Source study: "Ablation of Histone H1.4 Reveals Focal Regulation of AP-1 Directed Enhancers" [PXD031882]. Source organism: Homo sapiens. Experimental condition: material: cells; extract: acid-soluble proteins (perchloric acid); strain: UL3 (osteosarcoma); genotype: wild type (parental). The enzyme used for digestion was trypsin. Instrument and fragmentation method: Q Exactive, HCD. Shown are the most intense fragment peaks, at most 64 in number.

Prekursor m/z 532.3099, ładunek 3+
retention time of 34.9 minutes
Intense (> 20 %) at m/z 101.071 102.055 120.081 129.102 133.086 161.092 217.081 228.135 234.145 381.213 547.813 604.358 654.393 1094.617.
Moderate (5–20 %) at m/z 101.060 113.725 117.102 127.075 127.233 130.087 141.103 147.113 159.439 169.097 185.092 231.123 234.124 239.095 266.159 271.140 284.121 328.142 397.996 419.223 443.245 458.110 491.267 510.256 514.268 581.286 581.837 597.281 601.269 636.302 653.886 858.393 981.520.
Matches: {"KKPAGPSVSELIVQAA": "fairly confident"}
Mods: none | Calculated mass: 1593.9090 Da | Matched intensity: 45% | Bonds covered: 6 of 15 | Source protein: Histone H1.1 (H1-1, Q02539) | Protein's organism: Homo sapiens | Termini: one end was not made by the enzyme | Residues the ladder does not order: P3-E10
Fragment annotation: [(161.092, "y2"), (129.102, "b2(2+)"), (981.520, "b10"), (491.267, "b10(2+)"), (1094.617, "b11"), (547.813, "b11(2+)"), (604.358, "b12(2+)"), (653.886, "b13(2+)"), (271.140, "y3-H2O"), (443.245, "internal SELI"), (101.071, "imm(Q)"), (102.055, "imm(E)")]